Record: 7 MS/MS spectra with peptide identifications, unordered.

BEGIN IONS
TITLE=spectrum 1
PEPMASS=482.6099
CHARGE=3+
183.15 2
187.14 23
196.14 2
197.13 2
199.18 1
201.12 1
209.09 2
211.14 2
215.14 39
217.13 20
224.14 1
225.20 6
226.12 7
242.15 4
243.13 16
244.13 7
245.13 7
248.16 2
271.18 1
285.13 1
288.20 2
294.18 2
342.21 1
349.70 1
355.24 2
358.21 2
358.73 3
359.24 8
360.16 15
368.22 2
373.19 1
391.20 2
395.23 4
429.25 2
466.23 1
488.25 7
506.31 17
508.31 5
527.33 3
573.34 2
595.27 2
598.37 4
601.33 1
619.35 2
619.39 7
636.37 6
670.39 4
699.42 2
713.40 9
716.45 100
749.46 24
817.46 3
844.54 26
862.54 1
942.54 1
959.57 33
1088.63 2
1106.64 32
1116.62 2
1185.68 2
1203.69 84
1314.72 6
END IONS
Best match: IEPFDKPLFALR
Confidence: very high, 99%
Mods: none | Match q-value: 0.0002
What each peak is:
ion	m/z
internal-PL-CO	183.15
internal-PL	211.14
a2	215.14
internal-PF-CO	217.13
b2	243.13
internal-DK	244.13
internal-PF	245.13
y2-NH3	271.18
y2	288.20
y3-NH3	342.21
internal-PLF	358.21
y6^2+	358.73
y3	359.24
internal-PFD	360.16
internal-FDK	391.20
internal-PLFA	429.25
internal-PFDK	488.25
y4	506.31
y5	619.39
y6-NH3	699.42
y6	716.45
y7	844.54
y8-NH3	942.54
y8	959.57
y9-H2O	1088.63
y9	1106.64
y10-H2O	1185.68
y10	1203.69
y11-H2O	1314.72

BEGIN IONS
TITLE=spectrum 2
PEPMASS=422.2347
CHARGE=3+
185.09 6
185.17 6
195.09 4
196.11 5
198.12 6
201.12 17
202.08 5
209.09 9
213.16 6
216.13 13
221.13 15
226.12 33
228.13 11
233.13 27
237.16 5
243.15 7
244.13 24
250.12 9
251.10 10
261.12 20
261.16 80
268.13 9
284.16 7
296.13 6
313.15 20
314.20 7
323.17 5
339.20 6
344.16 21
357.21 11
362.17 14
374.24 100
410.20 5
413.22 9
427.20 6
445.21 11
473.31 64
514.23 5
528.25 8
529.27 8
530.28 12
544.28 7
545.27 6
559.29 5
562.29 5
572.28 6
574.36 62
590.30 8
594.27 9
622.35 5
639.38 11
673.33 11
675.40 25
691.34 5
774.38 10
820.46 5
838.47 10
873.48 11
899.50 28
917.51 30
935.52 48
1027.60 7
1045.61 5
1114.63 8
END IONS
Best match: NSKPYTTVLNK
Confidence: very high, 99%
Mods: none | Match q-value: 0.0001
What each peak is:
ion	m/z
internal-VL-CO	185.17
internal-SK-H2O	198.12
internal-TV	201.12
b2	202.08
internal-VL	213.16
internal-SK	216.13
internal-LN	228.13
internal-PY-CO	233.13
y4^2+	237.16
y2-H2O	243.15
y2-NH3	244.13
internal-PY	261.12
y2	261.16
b3-NH3	313.15
internal-PYT-H2O	344.16
y3-NH3	357.21
internal-PYT	362.17
y3	374.24
b4-NH3	410.20
y4	473.31
b5-H2O	572.28
y5	574.36
b5	590.30
b6-H2O	673.33
y6	675.40
b6	691.34
b7-H2O	774.38
y7-H2O	820.46
y7	838.47
y8-H2O	917.51
y8	935.52
y9-H2O	1045.61

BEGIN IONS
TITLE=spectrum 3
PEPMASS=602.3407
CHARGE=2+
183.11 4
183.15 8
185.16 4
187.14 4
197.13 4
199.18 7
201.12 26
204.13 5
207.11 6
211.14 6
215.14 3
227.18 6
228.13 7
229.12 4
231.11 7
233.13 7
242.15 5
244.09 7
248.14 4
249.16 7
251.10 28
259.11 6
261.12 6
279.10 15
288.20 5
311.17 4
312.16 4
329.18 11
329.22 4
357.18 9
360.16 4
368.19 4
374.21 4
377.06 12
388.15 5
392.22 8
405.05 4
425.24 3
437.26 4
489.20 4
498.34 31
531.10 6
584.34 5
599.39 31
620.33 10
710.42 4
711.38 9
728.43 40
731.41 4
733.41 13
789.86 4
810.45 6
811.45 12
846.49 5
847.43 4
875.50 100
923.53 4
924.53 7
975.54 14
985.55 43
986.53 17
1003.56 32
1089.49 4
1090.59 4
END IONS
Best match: SLQFETPIIR
Confidence: very high, 99%
Mods: none | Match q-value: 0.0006
What each peak is:
ion	m/z
b2-H2O	183.11
internal-PI-CO	183.15
internal-II-CO	199.18
b2	201.12
internal-PI	211.14
internal-II	227.18
internal-LQ	242.15
y2	288.20
b3-H2O	311.17
b3-NH3	312.16
b3	329.18
y4	498.34
y5	599.39
y6-H2O	710.42
y6	728.43
y7	875.50
y8-H2O	985.55
y8-NH3	986.53
y8	1003.56

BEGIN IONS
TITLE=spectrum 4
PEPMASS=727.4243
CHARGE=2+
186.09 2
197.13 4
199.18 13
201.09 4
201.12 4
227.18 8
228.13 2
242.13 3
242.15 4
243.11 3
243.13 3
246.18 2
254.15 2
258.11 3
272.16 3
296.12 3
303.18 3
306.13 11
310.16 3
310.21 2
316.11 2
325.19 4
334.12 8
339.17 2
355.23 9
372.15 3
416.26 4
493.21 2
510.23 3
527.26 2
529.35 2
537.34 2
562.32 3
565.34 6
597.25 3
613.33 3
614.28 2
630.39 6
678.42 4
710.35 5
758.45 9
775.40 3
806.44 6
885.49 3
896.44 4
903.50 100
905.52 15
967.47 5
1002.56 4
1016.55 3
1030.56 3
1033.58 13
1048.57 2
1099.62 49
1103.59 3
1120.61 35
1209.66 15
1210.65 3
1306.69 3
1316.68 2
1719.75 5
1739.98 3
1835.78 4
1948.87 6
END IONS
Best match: LLQPVPPFSLAGSK
Confidence: high, 90%
Mods: none | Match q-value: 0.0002
What each peak is:
ion	m/z
internal-PV	197.13
a2	199.18
internal-SL	201.12
b2	227.18
internal-LQ	242.15
internal-SLA-H2O	254.15
internal-SLA	272.16
internal-QPV	325.19
b3	355.23
y6	562.32
internal-PPFSLA	613.33
b6-H2O	630.39
y8	806.44
y9-H2O	885.49
y9	903.50
y10	1002.56
y11	1099.62
y12-H2O	1209.66
y12-NH3	1210.65

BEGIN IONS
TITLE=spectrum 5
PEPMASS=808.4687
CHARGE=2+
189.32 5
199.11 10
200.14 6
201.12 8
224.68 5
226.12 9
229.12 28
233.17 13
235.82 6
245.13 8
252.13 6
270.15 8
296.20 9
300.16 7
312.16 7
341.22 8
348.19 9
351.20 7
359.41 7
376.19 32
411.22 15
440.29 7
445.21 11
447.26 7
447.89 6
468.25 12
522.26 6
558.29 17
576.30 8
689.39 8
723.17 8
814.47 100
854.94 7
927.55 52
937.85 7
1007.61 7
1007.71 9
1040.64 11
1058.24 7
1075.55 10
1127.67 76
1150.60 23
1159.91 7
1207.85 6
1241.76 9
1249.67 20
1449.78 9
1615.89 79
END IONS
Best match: IDFISILPQELSLK
Confidence: high, 90%
Mods: none | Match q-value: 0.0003
What each peak is:
ion	m/z
a2	201.12
internal-PQ	226.12
b2	229.12
a3	348.19
b3	376.19
internal-LPQE	468.25
b5-H2O	558.29
b5	576.30
b6	689.39
y7	814.47
y8	927.55
y9	1040.64
y10	1127.67

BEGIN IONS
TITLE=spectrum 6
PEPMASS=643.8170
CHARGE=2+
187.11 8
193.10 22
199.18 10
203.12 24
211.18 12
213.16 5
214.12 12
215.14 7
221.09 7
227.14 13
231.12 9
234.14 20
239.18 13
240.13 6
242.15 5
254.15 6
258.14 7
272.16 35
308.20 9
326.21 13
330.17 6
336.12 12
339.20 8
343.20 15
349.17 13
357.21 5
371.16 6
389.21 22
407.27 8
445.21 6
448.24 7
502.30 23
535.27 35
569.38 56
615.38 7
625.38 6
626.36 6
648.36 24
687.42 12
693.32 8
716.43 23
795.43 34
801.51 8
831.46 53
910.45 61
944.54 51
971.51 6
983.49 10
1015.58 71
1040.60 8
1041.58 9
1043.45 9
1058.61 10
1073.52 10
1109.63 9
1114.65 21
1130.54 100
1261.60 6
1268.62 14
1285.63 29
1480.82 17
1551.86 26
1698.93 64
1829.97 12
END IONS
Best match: GVGYDFLSVDSK
Confidence: very high, 99%
Mods: none | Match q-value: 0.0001
What each peak is:
ion	m/z
b3	214.12
y2	234.14
internal-GYD	336.12
y3	349.17
y7-H2O^2+	389.21
y4	448.24
y5	535.27
y6	648.36
y7	795.43
y8	910.45
y9	1073.52
y10	1130.54

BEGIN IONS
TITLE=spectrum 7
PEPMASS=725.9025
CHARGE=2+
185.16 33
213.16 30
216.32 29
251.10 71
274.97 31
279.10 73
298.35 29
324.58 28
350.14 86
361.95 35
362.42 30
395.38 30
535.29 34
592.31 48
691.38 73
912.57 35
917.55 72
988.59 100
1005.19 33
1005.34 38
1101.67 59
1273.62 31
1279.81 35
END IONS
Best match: DYAIALLVGSLMGK
Confidence: very high, 99%
Mods: none | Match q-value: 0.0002
What each peak is:
ion	m/z
internal-LV-CO	185.16
internal-LV	213.16
a2	251.10
b2	279.10
b3	350.14
y5	535.29
y6	592.31
y7	691.38
y9	917.55
y10	988.59
y11	1101.67

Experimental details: The sample is from Saccharomyces cerevisiae. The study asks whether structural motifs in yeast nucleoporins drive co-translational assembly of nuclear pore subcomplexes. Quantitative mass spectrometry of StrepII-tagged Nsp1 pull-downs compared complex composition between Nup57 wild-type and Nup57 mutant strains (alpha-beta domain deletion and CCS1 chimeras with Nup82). Proteins were proteolysed with trypsin. Data acquired on Orbitrap Fusion Lumos. The peak lists were processed by MaxQuant, which moves fragments of known charge to their 1+ m/z.